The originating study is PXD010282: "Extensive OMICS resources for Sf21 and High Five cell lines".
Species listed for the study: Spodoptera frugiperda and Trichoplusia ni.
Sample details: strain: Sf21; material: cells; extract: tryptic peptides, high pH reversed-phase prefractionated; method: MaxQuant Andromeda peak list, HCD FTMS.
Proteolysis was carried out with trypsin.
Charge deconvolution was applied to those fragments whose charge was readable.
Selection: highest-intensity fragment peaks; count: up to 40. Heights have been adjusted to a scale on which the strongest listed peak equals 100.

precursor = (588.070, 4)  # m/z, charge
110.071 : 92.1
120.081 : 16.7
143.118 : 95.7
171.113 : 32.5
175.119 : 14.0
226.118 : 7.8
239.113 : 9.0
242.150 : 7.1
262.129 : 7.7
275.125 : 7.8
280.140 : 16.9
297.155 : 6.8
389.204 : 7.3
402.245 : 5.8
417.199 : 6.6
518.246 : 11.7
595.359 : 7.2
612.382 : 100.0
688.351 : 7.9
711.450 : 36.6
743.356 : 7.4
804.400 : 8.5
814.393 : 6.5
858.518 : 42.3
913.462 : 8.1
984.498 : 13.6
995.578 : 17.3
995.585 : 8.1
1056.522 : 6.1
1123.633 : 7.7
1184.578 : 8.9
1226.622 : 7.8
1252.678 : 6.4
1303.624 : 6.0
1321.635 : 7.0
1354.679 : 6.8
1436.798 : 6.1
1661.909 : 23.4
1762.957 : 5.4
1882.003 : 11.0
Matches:
* AVAAHHTPQALEQHFVPLVQR | 99%
Modifications: none | Molecular formula: C106H165N33O28 | Calculated mass: 2348.2502 Da | Intensity explained: 88% | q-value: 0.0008
Explained peaks:
- 175.119: y1
- 402.245: y3
- 612.382: y5
- 711.450: y6
- 858.518: y7
- 995.578: y8
- 1123.633: y9
- 1252.678: y10
- 1436.798: y12
- 1661.909: y14
- 1762.957: y15
- 171.113: b2
- 242.150: b3
- 688.351: b7
- 913.462: b9
- 984.498: b10
- 1226.622: b12
- 1354.679: b13
- 595.359: y5-NH3
- 1882.003: y16-H2O
- 143.118: a2
- 226.118: int(PQ)
- 239.113: int(HT)
- 275.125: int(HH)
- 280.140: int(AAH)
- 297.155: int(PQA)
- 417.199: int(AAHH)
- 110.071: imm(H)
- 120.081: imm(F)